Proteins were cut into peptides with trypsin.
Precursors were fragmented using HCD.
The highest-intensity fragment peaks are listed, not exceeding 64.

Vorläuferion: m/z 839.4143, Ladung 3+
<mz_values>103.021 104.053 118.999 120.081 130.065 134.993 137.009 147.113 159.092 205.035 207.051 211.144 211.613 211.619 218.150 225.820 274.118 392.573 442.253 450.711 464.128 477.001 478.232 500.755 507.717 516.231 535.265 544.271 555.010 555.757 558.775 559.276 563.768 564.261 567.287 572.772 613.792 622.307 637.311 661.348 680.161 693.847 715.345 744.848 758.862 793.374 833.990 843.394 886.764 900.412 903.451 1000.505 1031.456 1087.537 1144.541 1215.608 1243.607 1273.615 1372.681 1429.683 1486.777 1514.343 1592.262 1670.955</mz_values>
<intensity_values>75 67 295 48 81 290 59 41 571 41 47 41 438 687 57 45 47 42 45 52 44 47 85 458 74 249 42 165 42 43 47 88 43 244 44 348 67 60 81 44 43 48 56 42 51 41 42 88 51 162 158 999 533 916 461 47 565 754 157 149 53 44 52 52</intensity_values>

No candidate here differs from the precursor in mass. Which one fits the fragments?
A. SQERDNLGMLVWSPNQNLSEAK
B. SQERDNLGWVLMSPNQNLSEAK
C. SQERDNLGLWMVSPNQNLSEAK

A - SQERDNLGMLVWSPNQNLSEAK. Series b and y, matched ions: 23 for A, 14 for B and 14 for C.

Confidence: confident, 99%
Fragment ions:
104.053 → immonium M
147.113 → y1
159.092 → immonium W
218.150 → y2
274.118 → internal WS
450.711 → b8²⁺
500.755 → y9²⁺
507.717 → b9-NH3²⁺
516.231 → b9²⁺
535.265 → y10-H2O²⁺
544.271 → y10²⁺
563.768 → b10-H2O²⁺
564.261 → b10-NH3²⁺
567.287 → internal PNQNL
572.772 → b10²⁺
613.792 → b11-NH3²⁺
622.307 → b11²⁺
637.311 → y11²⁺
661.348 → y6
715.345 → b12²⁺
758.862 → b13²⁺
843.394 → b7
900.412 → b8
903.451 → y8
1000.505 → y9
1031.456 → b9
1087.537 → y10
1144.541 → b10
1215.608 → a11
1243.607 → b11
1273.615 → y11
1372.681 → y12
1429.683 → b12